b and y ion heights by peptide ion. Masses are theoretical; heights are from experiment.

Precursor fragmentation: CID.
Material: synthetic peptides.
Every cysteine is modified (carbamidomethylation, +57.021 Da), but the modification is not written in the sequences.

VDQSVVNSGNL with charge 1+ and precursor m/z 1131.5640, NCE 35
343.161:3.0 b3+
430.193:2.0 b4+
504.241:18.0 y5+
529.262:12.0 b5+
603.310:54.0 y6+
628.330:42.0 b6+
702.378:11.0 y7+
742.373:38.0 b7+
789.410:7.0 y8+
829.405:45.0 b8+
886.427:11.0 b9+
917.469:22.0 y9+
1000.469:100.0 b10+
1032.496:6.0 y10+

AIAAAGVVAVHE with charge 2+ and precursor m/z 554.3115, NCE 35
185.128:10.0 b2+
256.166:12.0 b3+
285.119:41.0 y2+
327.203:19.0 b4+
355.695:2.0 y7++
384.188:31.0 y3+
391.214:3.0 y8++
398.240:48.0 b5+
426.732:7.0 y9++
455.225:84.0 y4+
462.251:14.0 y10++
480.785:81.0 b11++
518.793:4.0 y11++
653.398:81.0 b8+
710.383:100.0 y7+
724.435:26.0 b9+
781.420:42.0 y8+
823.504:19.0 b10+
852.457:20.0 y9+
923.495:47.0 y10+
960.562:66.0 b11+

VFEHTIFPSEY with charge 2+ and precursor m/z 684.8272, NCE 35
247.144:2.0 b2+
311.124:3.0 y2+
398.156:3.0 y3+
486.253:3.0 b8++
495.209:100.0 y4+
513.246:1.0 b4+
529.769:2.0 b9++
594.290:33.0 b10++
614.293:1.0 b5+
642.277:31.0 y5+
727.377:29.0 b6+
856.409:7.0 y7+
874.446:100.0 b7+
971.499:4.0 b8+
1058.531:6.0 b9+
1122.510:1.0 y9+
1187.573:10.0 b10+

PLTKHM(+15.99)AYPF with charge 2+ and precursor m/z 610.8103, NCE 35
211.144:2.0 b2+
263.139:55.0 y2+
398.213:2.0 b7++
426.202:8.0 y3+
440.287:4.0 b4+
455.218:2.0 y7++
479.744:17.0 b8++
497.239:4.0 y4+
505.742:7.0 y8++
528.271:32.0 b9++
562.284:10.0 y9++
577.346:4.0 b5+
724.381:3.0 b6+
781.334:6.0 y6+
795.418:9.0 b7+
909.429:2.0 y7+
958.482:100.0 b8+
1010.476:7.0 y8+
1055.534:1.0 b9+

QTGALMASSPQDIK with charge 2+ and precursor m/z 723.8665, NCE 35
230.114:2.5 b2+
260.197:7.5 y2+
358.172:5.0 b4+
375.224:5.0 y3+
471.256:7.5 b5+
545.284:5.0 y10++
600.335:42.5 y5+
602.297:15.0 b6+
659.837:5.0 y13++
673.334:10.0 b7+
687.367:50.0 y6+
760.366:7.5 b8+
774.399:70.0 y7+
845.436:100.0 y8+
847.398:10.0 b9+
944.451:12.5 b10+
976.477:72.5 y9+
1072.509:5.0 b11+
1089.561:22.5 y10+
1160.598:2.5 y11+
1187.536:12.5 b12+
1217.620:15.0 y12+
1300.620:10.0 b13+

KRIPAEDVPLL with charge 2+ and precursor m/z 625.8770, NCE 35
245.186:3.0 y2+
285.203:2.0 b2+
342.239:49.0 y3+
398.287:6.0 b3+
441.307:17.0 y4+
455.261:6.0 b8++
495.340:3.0 b4+
503.788:16.0 b9++
560.330:68.0 b10++
566.377:2.0 b5+
695.420:5.0 b6+
810.447:30.0 b7+
853.467:4.0 y8+
909.515:100.0 b8+
1122.652:1.0 y10+

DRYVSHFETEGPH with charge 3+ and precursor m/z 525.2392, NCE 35
156.077:20.9 y1+
253.130:7.0 y2+
267.637:4.7 b4++
272.135:1.2 b2+
310.151:17.4 y3+
311.153:4.7 b5++
335.146:3.5 y6++
379.683:57.0 b6++
408.680:10.5 y7++
435.199:3.5 b3+
439.194:22.1 y4+
453.217:41.9 b7++
477.209:12.8 y8++
517.738:19.8 b8++
534.267:12.8 b4+
540.241:32.6 y5+
568.262:22.1 b9++
570.259:7.0 y10++
621.299:31.4 b5+
632.783:14.0 b10++
651.791:25.6 y11++
661.294:60.5 b11++
669.284:46.5 y6+
709.820:100.0 b12++
729.842:1.2 y12++
758.358:40.7 b6+
816.352:45.3 y7+
905.426:4.7 b7+
1034.469:3.5 b8+

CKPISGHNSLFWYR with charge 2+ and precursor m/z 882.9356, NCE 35
289.133:2.0 b2+
338.182:3.0 y2+
499.270:2.0 b4+
524.262:7.0 y3+
561.778:1.0 y8++
586.302:2.0 b5+
633.804:7.0 y10++
643.323:2.0 b6+
671.330:8.0 y4+
690.346:2.0 y11++
714.348:1.0 b12++
738.873:100.0 y12++
780.382:3.0 b7+
784.414:5.0 y5+
795.880:2.0 b13++
802.920:3.0 y13++
871.446:6.0 y6+
981.457:1.0 b9+
985.489:11.0 y7+
1094.541:3.0 b10+
1122.548:7.0 y8+
1179.569:14.0 y9+
1241.609:3.0 b11+
1266.601:18.0 y10+
1379.686:2.0 y11+
1427.689:2.0 b12+
1476.738:41.0 y12+
1590.752:3.0 b13+